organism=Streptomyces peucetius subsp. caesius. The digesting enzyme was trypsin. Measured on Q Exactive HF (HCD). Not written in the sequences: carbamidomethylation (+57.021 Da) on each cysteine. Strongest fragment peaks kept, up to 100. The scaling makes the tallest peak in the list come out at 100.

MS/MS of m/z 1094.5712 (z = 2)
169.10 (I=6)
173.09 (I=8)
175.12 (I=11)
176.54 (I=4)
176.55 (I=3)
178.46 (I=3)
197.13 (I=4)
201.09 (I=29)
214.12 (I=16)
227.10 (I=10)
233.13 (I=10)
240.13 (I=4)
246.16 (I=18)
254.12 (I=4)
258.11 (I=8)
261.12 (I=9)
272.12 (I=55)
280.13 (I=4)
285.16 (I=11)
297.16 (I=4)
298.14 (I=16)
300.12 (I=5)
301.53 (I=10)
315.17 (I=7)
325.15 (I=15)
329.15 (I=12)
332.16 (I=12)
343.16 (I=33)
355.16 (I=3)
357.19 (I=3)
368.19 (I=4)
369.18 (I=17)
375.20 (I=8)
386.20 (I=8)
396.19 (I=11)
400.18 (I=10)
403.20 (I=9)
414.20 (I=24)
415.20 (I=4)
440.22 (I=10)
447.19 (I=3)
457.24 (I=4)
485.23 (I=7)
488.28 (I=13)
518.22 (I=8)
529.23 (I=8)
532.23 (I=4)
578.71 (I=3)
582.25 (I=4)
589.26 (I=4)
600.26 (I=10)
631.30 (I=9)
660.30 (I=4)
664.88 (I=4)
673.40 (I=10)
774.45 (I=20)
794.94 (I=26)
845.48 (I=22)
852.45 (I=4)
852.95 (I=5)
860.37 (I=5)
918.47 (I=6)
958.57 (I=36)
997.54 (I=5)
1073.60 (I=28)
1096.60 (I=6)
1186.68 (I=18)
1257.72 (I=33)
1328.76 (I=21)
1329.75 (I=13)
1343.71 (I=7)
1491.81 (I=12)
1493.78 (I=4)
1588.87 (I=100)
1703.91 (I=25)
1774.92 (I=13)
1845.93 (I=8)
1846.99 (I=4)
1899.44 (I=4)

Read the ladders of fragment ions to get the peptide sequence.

The precursor sits at m/z 1094.5712 with charge 2+, so the neutral mass is 2187.128 Da.

Take water plus a proton (19.018) as the start and read the y series from the C-terminus:
y1 175.12: +156.10 = R
y2 246.16: +71.04 = A
y3 375.20: +129.04 = E
y4 488.28: +113.08 = L/I
y6 673.40: +185.12 = possibly G + K (order not shown)
y7 774.45: +101.05 = T
y8 845.48: +71.03 = A
y9 958.57: +113.09 = L/I
y10 1073.60: +115.03 = D
y11 1186.68: +113.08 = L/I
y12 1257.72: +71.04 = A
y13 1328.76: +71.04 = A
y14 1491.81: +163.05 = Y
y15 1588.87: +97.06 = P
y16 1703.91: +115.04 = D
From the last y ion up to MH+: 484.23 = an open gap

With a proton (1.007) as the starting point, the b ladder from the N-terminus reads:
b2 201.09: +200.08 = possibly A + E (order not shown)
b3 272.12: +71.03 = A
b4 343.16: +71.04 = A
b5 414.20: +71.04 = A
b6 485.23: +71.03 = A
b7 600.26: +115.03 = D
b9 860.37: +260.11 = possibly L/I + M(+15.99), or P + Y (order not shown)

These steps get as far as {200.08}AAAADPYAALDLAT{185.12}LEAR, leaving the gaps open. Each L may be isoleucine.

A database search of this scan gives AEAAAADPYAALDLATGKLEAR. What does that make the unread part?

The gap of 200.08 is AE, calculated 200.080.
The gap of 185.12 is GK, calculated 185.116.
The peptide's calculated mass is 2187.117 Da.

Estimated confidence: secure, 99%
Annotation: 175.12 -> y(1); 246.16 -> y(2); 375.20 -> y(3); 488.28 -> y(4); 673.40 -> y(6); 774.45 -> y(7); 845.48 -> y(8); 958.57 -> y(9); 1073.60 -> y(10); 1186.68 -> y(11); 1257.72 -> y(12); 1328.76 -> y(13); 664.88 -> y(13)^2; 1491.81 -> y(14); 1588.87 -> y(15); 794.94 -> y(15)^2; 1703.91 -> y(16); 852.45 -> y(16)^2; 1774.92 -> y(17); 201.09 -> b(2); 272.12 -> b(3); 343.16 -> b(4); 414.20 -> b(5); 485.23 -> b(6); 600.26 -> b(7); 860.37 -> b(9); 357.19 -> y(3)-H2O; 254.12 -> b(3)-H2O; 325.15 -> b(4)-H2O; 396.19 -> b(5)-H2O; 173.09 -> a(2); 315.17 -> a(4); 386.20 -> a(5); 457.24 -> a(6); 214.12 -> int AAA; 233.13 -> int PY-CO; 258.11 -> int AAD; 261.12 -> int PY; 285.16 -> int AAAA; 329.15 -> int AAAD; 332.16 -> int PYA; 355.16 -> int AADP; 403.20 -> int PYAA; 852.95 -> y(16)^2 M+1